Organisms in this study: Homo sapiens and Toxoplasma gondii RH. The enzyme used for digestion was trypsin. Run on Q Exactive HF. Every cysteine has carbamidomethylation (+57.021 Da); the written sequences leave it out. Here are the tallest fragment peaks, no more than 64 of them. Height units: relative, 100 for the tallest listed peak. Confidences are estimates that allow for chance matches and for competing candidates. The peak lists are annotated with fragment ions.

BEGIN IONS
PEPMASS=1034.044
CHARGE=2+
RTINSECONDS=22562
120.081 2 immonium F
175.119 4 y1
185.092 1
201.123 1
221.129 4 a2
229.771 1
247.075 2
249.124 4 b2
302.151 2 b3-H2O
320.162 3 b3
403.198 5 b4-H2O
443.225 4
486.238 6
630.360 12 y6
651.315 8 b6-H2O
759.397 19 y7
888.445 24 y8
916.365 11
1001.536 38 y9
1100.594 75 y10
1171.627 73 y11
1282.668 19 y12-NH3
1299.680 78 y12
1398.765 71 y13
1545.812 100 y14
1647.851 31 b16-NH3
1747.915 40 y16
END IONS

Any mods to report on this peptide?
No, none to report.

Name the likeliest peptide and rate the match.
TFATTFVQAVLEEGGLLDR [secure]

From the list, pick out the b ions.
b2 and b3.

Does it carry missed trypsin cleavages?
Missed sites: 0.

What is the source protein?
Uncharacterized protein (BN1205_103660, V5B7N3, Toxoplasma gondii), residues 319 to 337.